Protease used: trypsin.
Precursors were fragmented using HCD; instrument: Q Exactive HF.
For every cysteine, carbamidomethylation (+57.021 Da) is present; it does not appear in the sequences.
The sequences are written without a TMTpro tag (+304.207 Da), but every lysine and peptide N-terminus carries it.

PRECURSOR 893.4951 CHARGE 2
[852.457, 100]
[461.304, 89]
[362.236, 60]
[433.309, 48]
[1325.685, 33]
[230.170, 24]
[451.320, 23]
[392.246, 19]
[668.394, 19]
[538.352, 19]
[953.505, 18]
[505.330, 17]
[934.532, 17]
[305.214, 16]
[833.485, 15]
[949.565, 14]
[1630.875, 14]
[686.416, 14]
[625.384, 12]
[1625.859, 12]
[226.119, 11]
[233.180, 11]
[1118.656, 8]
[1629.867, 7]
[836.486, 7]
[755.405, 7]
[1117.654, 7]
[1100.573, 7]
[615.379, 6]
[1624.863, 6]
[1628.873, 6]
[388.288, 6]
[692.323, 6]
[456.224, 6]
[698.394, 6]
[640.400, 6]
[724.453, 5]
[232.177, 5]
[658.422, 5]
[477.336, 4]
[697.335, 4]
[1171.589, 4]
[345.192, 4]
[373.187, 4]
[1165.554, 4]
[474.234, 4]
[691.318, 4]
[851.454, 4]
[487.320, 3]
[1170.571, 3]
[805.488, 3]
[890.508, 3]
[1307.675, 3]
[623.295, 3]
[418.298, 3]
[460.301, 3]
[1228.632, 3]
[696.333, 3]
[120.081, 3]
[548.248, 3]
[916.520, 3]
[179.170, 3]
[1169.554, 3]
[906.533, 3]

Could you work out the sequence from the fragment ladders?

At charge 2+, a precursor m/z of 893.4951 gives a neutral mass of 1784.976 Da.

The y series goes from the C-terminus, and its starting value is water plus a proton (19.018):
y1 451.320: +432.302 = K(+304.21)
y2 538.352: +87.032 = S
y4 755.405: +217.053 = tentatively C(+57.02) + G, order unknown
y5 852.457: +97.052 = P
y6 953.505: +101.048 = T
y7 1100.573: +147.068 = F
y? 1228.632: +128.059 = tentatively Q, or A + G, order unknown
y? 1325.685: +97.053 = P
Last y ion to MH+: 460.30 = tentatively R, or G + V, after taking off the terminal +304.21, order unknown

Reading from the N-terminal end, the b series starts at a proton (1.007):
b1 362.236: +361.229 = G with the terminal +304.21
b2 461.304: +99.068 = V
b4 615.379: +154.075 = tentatively G + P, order unknown
b5 686.416: +71.037 = A
b6 833.485: +147.069 = F
b7 934.532: +101.047 = T

Given the precursor mass, the b ion at 615.379 and the y ion at 1228.632 break bonds that are 57.02 apart: G

Result: GVPGAFTP[217.053]SK, incomplete where a mass is shown.

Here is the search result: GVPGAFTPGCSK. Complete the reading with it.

217.053 Da is GC(cam), whose residues add up to 217.052.
Peptide mass: 1784.974 Da (calculated).

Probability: 99%
Identified fragments:
* 451.320 = y1
* 538.352 = y2
* 755.405 = y4
* 852.457 = y5
* 953.505 = y6
* 1100.573 = y7
* 1228.632 = y9
* 1325.685 = y10
* 362.236 = b1
* 461.304 = b2
* 615.379 = b4
* 686.416 = b5
* 833.485 = b6
* 934.532 = b7
* 1307.675 = y10-H2O
* 916.520 = b7-H2O
* 433.309 = a2
* 658.422 = a5
* 805.488 = a6
* 906.533 = a7
* 226.119 = internal PGA
* 373.187 = internal PGAF
* 474.234 = internal PGAFT
* 120.081 = immonium F
* 305.214 = tag ion